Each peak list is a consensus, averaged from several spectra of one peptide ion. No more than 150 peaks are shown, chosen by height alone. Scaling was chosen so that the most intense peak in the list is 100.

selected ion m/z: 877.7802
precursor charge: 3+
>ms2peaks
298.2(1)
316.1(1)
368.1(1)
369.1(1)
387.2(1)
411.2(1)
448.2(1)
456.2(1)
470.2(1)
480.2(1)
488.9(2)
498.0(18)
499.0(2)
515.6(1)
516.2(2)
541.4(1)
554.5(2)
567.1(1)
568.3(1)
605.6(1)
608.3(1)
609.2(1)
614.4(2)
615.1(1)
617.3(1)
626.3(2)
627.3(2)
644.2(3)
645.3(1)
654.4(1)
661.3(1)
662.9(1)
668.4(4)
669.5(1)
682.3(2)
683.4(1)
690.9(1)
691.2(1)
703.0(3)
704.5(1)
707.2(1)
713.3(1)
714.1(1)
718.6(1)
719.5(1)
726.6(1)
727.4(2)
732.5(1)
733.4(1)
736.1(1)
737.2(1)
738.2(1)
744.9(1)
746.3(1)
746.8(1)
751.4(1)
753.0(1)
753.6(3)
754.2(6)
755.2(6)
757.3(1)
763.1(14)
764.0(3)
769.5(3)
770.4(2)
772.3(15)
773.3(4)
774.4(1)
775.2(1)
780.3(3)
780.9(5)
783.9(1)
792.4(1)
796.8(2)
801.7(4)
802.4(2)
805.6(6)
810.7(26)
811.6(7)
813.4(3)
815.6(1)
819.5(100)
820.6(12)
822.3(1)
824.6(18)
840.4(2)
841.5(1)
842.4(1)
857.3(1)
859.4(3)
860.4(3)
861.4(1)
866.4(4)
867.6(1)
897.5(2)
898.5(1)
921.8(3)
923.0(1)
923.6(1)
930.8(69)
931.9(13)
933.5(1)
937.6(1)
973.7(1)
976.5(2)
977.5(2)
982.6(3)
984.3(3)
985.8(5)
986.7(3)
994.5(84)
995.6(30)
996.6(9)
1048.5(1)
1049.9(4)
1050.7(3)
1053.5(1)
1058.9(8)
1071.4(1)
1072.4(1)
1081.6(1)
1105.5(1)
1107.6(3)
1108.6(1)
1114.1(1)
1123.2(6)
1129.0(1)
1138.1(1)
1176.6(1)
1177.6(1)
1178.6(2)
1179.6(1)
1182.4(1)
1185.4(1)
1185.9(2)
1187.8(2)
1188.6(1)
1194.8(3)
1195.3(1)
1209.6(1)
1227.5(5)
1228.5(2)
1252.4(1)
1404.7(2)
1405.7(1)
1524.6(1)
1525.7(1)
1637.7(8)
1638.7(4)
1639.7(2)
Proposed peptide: AGEEEQQPDSRPEALPGATPLTLPK
How sure: very strong
Next best: none
PTMs: none
Explained intensity: 67%
Source protein: Protein piccolo (Pclo, Q9JKS6)
Protein positions: 1234-1258
Order taken from the database: A1-E4, P8-D9, P12-E13, P20-L23, P24-K25
Annotated peaks: 498.0 = y(10)^2, 644.2 = b(6), 645.3 = b(6) M+1, 668.4 = y(6), 669.5 = y(6) M+1, 703.0 = y(14)^2, 727.4 = b(13)^2, 755.2 = b(7)-NH3, 763.1 = b(14)^2, 769.5 = y(7), 770.4 = y(7) M+1, 772.3 = b(7), 773.3 = b(7) M+1, 780.9 = y(15)^2, 810.7 = b(15)-H2O^2 or b(15)-NH3^2, 819.5 = b(15)^2, 824.6 = y(16)^2, 840.4 = y(8), 841.5 = y(8) M+1, 897.5 = y(9), 898.5 = y(9) M+1, 930.8 = y(18)^2, 976.5 = y(10)-H2O, 977.5 = y(10)-H2O M+1, 982.6 = b(19)^2, 984.3 = b(9), 994.5 = y(10) or y(19)^2, 1058.9 = y(20)^2, 1107.6 = y(11), 1108.6 = y(11) M+1, 1123.2 = y(21)^2, 1194.8 = b(23)^2, 1227.5 = b(11), 1228.5 = b(11) M+1, 1404.7 = y(14), 1405.7 = y(14) M+1, 1637.7 = b(15), 1638.7 = b(15) M+1

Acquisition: Organism(s): Rattus norvegicus. Which fragmentation method? CID. Expect fragment mass errors of up to 0.5 m/z.